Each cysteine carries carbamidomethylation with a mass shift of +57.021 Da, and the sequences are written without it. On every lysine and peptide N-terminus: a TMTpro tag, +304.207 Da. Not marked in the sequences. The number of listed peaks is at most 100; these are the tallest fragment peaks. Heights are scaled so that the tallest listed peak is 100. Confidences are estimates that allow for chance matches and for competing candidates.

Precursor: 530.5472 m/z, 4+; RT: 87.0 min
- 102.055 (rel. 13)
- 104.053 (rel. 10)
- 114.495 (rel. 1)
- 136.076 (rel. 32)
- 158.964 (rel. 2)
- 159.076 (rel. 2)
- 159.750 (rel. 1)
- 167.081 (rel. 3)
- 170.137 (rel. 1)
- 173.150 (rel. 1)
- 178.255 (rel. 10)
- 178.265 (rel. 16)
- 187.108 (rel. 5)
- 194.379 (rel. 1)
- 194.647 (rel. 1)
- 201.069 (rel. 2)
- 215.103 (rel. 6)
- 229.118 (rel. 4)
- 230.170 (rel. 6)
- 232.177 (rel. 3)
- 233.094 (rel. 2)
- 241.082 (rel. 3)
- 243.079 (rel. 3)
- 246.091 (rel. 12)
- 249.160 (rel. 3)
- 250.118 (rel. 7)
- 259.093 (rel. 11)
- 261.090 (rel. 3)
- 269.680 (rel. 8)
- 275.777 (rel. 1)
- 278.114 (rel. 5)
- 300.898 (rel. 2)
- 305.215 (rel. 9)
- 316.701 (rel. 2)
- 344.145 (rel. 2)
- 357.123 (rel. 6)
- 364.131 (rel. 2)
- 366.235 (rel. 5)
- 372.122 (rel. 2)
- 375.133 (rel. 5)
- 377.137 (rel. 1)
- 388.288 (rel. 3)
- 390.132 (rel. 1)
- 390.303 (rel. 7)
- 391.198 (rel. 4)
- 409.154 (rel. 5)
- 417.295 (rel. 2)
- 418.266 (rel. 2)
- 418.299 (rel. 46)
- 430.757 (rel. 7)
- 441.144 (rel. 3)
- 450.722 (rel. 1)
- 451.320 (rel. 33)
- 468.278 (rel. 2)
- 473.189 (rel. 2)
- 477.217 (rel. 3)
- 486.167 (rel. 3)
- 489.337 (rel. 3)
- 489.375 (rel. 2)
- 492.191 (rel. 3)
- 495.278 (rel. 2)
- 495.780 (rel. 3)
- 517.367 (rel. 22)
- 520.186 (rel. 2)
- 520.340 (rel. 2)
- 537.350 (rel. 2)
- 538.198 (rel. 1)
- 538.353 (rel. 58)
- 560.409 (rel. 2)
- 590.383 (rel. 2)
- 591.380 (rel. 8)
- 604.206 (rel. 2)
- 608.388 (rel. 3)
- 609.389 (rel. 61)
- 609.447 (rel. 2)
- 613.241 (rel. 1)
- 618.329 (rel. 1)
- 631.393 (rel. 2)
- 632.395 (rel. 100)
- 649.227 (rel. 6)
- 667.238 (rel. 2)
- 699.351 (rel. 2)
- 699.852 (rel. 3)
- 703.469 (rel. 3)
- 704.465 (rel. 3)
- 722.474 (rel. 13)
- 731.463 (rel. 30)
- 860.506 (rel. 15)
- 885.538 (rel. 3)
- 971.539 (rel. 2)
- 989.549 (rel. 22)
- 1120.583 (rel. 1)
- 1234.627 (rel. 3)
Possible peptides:
1. LVDVEEMNYLASK - confident, 99%
Mods: only the fixed ones
Bonds covered: 12 of 12
Organism: Mus musculus
Residues whose order the peaks leave open: none
Matched peaks:
- 451.320: y1 +K
- 538.353: y2 +S
- 269.680: y2++
- 609.389: y3 +A
- 722.474: y4 +L
- 885.538: y5 +Y
- 418.299: b1 +L
- 517.367: b2 +V
- 632.395: b3 +D
- 731.463: b4 +V
- 860.506: b5 +E
- 989.549: b6 +E
- 1120.583: b7 +M
- 1234.627: b8 +N
- 520.340: y2-H2O
- 591.380: y3-H2O
- 704.465: y4-H2O
- 971.539: b6-H2O
- 390.303: a1
- 489.375: a2
- 703.469: a4
- 159.076: internal AS
- 187.108: internal VD-CO
- 215.103: internal VD
- 229.118: internal VE
- 233.094: internal EM-CO
- 241.082: internal EE-H2O
- 243.079: internal EM-H2O
- 246.091: internal MN
- 250.118: internal NY-CO
- 259.093: internal EE
- 261.090: internal EM
- 278.114: internal NY
- 344.145: internal DVE
- 357.123: internal EMN-H2O
- 372.122: internal EEM-H2O
- 375.133: internal EMN
- 390.132: internal EEM
- 391.198: internal NYL
- 409.154: internal MNY
- 473.189: internal DVEE
- 538.198: internal EMNY
- 102.055: Imm-E
- 104.053: Imm-M
- 136.076: Imm-Y
- 305.215: intact tag

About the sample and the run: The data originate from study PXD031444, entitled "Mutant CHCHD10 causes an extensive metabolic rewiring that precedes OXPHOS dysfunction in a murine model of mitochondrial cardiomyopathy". Sample from Mus musculus. Sample details: material: heart. Digestion: trypsin. The mass spectrometer used was Orbitrap Fusion Lumos, with HCD as the fragmentation method.